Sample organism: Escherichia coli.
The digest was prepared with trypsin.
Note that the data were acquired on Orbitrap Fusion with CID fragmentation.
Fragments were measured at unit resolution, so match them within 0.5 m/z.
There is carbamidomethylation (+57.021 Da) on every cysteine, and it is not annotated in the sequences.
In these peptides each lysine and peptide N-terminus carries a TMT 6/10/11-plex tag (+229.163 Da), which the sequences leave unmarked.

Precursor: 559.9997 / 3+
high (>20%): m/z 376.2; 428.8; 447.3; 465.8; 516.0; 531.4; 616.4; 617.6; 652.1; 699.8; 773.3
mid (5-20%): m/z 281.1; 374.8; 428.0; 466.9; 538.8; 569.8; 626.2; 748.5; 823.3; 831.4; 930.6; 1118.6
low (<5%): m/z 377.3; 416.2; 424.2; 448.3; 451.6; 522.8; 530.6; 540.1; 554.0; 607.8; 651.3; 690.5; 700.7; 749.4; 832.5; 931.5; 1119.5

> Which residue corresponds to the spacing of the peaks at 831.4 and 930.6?
The gap comes to 99.2. The residue that fits is valine (V), residue mass 99.1.

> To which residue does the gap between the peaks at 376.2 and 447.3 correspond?
Here the gap is 71.1, a match for alanine (A) with its residue mass of 71.0.

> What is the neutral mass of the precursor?
1676.977 Da, where the mass equals 3 times (m/z − 1.00728).

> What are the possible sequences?
#1 IPNYNVMGLAK (prob. 0.99)

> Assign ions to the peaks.
281.1 -> y_3^2, 374.8 -> y_5^2, 376.2 -> y_1, 377.3 -> y_1 M+1, 416.2 -> b_5^2, 424.2 -> y_6^2, 447.3 -> y_2, 448.3 -> y_2 M+1, 465.8 -> b_6^2, 531.4 -> b_7^2, 616.4 -> b_9^2, 652.1 -> b_10^2, 748.5 -> y_5, 749.4 -> y_5 M+1, 831.4 -> b_5, 832.5 -> b_5 M+1, 930.6 -> b_6, 931.5 -> b_6 M+1, 1118.6 -> b_8, 1119.5 -> b_8 M+1

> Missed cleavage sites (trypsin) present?
Zero.

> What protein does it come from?
Enoyl-[acyl-carrier-protein] reductase [NADH] FabI (fabI, P0AEK5), residues 153 to 163.

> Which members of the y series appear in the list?
y1, y2, y3, y5 and y6.